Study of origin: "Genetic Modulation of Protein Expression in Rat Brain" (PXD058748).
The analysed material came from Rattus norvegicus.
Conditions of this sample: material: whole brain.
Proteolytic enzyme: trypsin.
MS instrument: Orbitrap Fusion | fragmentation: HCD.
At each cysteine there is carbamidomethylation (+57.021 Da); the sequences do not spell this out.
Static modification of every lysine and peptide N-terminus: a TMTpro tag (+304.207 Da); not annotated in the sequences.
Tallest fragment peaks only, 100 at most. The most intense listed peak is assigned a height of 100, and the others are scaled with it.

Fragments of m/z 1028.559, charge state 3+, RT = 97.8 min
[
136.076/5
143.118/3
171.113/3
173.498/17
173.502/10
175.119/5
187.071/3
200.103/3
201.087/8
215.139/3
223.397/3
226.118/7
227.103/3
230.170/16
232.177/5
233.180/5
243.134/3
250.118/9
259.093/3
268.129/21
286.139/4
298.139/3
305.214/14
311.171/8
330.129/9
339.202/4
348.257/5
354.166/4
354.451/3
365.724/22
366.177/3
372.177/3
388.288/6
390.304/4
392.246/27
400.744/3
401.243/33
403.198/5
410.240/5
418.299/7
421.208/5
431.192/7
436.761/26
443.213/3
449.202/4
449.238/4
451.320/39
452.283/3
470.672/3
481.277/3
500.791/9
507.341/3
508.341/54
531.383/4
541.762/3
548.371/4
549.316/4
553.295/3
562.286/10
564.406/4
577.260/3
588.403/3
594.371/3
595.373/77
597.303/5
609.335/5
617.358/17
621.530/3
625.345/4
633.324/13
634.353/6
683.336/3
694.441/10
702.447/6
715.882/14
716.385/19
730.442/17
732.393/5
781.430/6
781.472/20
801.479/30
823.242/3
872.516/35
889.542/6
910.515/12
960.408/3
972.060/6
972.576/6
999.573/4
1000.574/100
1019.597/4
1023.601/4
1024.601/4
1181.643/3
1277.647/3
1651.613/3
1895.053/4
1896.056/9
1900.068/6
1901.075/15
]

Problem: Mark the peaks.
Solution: y1 +K 451.32; y2 +G 508.34; y3 +S 595.37; y4 +V 694.44; y5 +S 781.47; y6 +E 910.52; y7 +L 1023.60; b1 +S 392.25; b3 +PQ 617.36; b4 +L 730.44; b5 +A 801.48; b6 +A 872.52; b7 +Q 1000.57; a4 702.45; a7 972.58; int(AV-CO) 143.12; int(AV) 171.11; int(AQ) 200.10; int(AE) 201.09; int(EL-CO) 215.14; int(PQ) 226.12; int(EL) 243.13; int(EE) 259.09; int(PST-H2O) 268.13; int(PST) 286.14; int(AEE) 330.13; int(PQL) 339.20; int(EEL-H2O) 354.17; int(EEL) 372.18; int(PQLA) 410.24; int(AEEL) 443.21; int(PSTY) 449.20; int(TYLA) 449.24; int(PQLAA) 481.28; int(PSTYL) 562.29; int(PQLAAQ) 609.34; int(PSTYLA) 633.32; Y immonium 136.08; intact tag 305.21; y7 isotope 1024.60

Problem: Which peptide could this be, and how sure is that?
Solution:
  SPQLAAQPSTYLAVAEELESVSGK (almost certain)